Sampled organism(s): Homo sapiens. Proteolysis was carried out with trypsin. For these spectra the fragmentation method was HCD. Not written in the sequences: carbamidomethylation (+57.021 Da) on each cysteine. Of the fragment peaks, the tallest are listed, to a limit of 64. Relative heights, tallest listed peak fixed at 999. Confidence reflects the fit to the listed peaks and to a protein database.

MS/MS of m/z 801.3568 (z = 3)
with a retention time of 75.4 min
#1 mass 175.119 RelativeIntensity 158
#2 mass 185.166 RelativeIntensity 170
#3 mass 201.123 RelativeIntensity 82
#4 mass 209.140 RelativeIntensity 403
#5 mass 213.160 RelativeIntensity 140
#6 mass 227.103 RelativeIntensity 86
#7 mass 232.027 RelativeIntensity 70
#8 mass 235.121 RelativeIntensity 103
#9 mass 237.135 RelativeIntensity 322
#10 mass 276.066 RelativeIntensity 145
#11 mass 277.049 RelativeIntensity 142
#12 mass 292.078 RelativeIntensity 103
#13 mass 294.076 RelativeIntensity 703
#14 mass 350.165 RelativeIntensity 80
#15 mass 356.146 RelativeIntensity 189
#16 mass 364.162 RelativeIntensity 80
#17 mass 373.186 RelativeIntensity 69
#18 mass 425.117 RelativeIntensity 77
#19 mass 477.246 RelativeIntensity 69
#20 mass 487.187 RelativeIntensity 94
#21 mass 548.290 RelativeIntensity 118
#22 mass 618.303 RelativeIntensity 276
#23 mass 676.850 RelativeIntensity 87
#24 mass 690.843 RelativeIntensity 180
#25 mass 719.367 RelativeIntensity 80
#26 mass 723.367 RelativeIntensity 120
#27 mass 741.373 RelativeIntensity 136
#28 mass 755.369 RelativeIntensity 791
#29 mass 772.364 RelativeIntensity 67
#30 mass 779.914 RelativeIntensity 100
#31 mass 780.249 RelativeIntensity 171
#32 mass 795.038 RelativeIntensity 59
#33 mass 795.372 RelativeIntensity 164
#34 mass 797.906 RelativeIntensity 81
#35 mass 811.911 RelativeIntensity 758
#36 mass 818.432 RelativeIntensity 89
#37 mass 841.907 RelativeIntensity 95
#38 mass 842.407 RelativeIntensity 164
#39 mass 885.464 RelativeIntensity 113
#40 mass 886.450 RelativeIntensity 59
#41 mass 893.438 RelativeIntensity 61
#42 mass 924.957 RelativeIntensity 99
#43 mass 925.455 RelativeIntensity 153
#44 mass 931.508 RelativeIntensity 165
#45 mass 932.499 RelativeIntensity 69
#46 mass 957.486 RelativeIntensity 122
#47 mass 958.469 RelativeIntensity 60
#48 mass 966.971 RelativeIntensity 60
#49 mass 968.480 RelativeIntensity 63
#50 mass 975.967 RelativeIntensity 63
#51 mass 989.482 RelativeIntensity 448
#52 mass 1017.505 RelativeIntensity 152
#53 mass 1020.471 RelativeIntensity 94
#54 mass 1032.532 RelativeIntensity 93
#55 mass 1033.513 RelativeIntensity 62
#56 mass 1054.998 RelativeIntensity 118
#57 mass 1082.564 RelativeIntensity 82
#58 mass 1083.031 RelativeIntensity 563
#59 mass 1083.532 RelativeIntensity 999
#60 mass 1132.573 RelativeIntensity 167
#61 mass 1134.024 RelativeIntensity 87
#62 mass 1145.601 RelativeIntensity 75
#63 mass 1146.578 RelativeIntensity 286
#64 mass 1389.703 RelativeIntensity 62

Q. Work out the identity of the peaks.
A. y2 +CD (294.076), y3 +M (425.117), y6 +PEE (780.249), b5 (618.303), b8 +PGI (885.464), b9 +F (1032.532), b10 +N (1146.578), b12^2+ +PH (690.843), b13^2+ +E (755.369), b14^2+ +I (811.911), b16^2+ +PE (924.957), b17^2+ +E (989.482), b18^2+ +M (1054.998), y2-H2O (276.066), int PEE (356.146), int PHE (364.162), int PHEI (477.246), int PEEM (487.187), b16^2+ M+1 (925.455)

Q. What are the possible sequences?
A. RQM[Oxidation]SVPGIFNPHEIPEEMCD (99%)

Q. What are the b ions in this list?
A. b5, b8, b9, b10, b12, b13, b14, b16, b17 and b18.

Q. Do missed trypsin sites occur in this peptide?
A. 1 in total, after R1.